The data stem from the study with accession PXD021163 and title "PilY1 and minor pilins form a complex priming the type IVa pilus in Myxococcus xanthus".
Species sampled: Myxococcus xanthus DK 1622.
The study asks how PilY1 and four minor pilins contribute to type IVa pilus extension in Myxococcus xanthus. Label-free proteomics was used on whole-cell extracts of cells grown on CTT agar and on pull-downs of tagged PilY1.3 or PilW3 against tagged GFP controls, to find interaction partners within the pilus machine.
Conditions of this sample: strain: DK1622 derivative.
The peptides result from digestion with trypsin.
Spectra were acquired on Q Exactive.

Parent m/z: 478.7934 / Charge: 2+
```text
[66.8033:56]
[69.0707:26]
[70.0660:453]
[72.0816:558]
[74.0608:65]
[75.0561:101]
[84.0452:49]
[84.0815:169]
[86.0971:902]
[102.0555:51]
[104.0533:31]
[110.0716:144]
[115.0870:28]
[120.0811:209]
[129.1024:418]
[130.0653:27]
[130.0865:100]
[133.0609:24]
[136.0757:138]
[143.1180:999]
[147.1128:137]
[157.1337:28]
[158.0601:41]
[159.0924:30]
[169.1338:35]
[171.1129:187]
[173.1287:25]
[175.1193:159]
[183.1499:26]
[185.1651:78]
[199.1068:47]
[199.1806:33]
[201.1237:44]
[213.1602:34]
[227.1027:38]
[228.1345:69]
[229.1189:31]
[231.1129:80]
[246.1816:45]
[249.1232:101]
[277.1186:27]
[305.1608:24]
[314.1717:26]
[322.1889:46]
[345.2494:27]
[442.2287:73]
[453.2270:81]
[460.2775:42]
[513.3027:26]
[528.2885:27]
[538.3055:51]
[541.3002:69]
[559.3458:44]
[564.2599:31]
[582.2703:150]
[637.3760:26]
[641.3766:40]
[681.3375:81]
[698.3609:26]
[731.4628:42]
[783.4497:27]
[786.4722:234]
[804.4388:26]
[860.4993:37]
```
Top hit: GIGGLVDVVK [almost certain]
Bonds covered: 7 of 9
Fragment annotation: 147.1128: y1 | 246.1816: y2 | 345.2494: y3 | 460.2775: y4 | 559.3458: y5 | 786.4722: y8 | 171.1129: b2 | 228.1345: b3 | 129.1024: y1-H2O | 130.0865: y1-NH3 | 143.1180: a2 | 185.1651: int. LV-CO | 213.1602: int. LV | 314.1717: int. VDV | 72.0816: imm V | 84.0815: imm K-NH3 | 86.0971: imm L/I